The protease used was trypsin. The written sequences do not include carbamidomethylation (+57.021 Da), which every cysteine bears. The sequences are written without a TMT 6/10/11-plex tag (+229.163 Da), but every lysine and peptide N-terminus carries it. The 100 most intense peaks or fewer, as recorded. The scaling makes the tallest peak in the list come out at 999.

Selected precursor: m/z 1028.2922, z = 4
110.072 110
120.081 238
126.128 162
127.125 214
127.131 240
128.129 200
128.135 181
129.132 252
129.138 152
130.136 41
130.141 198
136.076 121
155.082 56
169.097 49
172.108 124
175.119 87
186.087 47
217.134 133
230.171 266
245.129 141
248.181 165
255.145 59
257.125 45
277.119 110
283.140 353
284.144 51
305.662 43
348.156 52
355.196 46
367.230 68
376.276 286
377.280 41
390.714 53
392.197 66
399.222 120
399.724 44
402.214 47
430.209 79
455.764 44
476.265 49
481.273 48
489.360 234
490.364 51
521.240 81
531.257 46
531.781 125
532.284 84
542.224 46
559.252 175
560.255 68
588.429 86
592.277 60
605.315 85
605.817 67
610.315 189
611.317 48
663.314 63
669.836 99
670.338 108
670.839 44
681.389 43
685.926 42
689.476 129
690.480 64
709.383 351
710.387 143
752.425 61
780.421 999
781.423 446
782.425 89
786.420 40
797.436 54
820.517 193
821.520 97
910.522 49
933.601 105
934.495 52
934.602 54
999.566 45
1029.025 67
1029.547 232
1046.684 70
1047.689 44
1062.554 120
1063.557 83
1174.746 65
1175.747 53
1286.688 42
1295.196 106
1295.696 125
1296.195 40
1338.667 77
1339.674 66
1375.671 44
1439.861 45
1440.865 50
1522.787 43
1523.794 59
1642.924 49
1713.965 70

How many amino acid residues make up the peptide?
It contains 33 residues.

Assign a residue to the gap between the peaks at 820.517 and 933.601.
A gap of 113.084 fits leucine or isoleucine (L/I), residue mass 113.084.

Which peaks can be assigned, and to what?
{"376.276": "y1", "489.360": "y2", "588.429": "y3", "689.476": "y4", "820.517": "y5", "933.601": "y6", "1046.684": "y7", "1174.746": "y8", "1439.861": "y10", "367.230": "b1", "481.273": "b2", "610.315": "b3", "305.662": "b3++", "709.383": "b4", "355.196": "b4++", "780.421": "b5", "390.714": "b5++", "934.495": "b7", "1062.554": "b8", "531.781": "b8++", "605.315": "b9++", "1338.667": "b10", "669.836": "b10++", "1522.787": "b12", "681.389": "a4", "752.425": "a5", "155.082": "internal PG", "169.097": "internal AP", "186.087": "internal GQ", "217.134": "internal PF-CO", "245.129": "internal PF", "257.125": "internal QQ", "277.119": "internal FE", "283.140": "internal PGQ", "348.156": "internal FEA", "392.197": "internal PFF", "430.209": "internal PGQF", "521.240": "internal PFFE", "559.252": "internal PGQFE", "592.277": "internal PFFEA", "663.314": "internal PFFEAA", "110.072": "immonium H", "120.081": "immonium F", "230.171": "tag ion", "126.128": "tag reporter", "127.125": "tag reporter", "127.131": "tag reporter", "128.129": "tag reporter", "128.135": "tag reporter", "129.132": "tag reporter", "129.138": "tag reporter", "130.136": "tag reporter", "130.141": "tag reporter", "284.144": "internal PGQ iso1", "377.280": "y1 iso1", "490.364": "y2 iso1", "532.284": "b8++ iso1", "560.255": "internal PGQFE iso1", "605.817": "b9++ iso1", "611.317": "b3 iso1", "670.338": "b10++ iso1", "670.839": "b10++ iso2", "690.480": "y4 iso1", "710.387": "b4 iso1", "781.423": "b5 iso1", "782.425": "b5 iso2", "821.520": "y5 iso1", "934.602": "y6 iso1", "1047.689": "y7 iso1", "1063.557": "b8 iso1", "1175.747": "y8 iso1", "1339.674": "b10 iso1", "1440.865": "y10 iso1", "1523.794": "b12 iso1"}

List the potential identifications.
HNEVAPGQFEIAPFFEAANVASDHQQLIMTVLK
Estimated probability: 99%

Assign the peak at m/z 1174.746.
The annotation at m/z 1174.746 is y8, which stands for the last 8 residues (QLIMTVLK), charge 1+.

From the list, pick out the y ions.
y1, y2, y3, y4, y5, y6, y7, y8 and y10.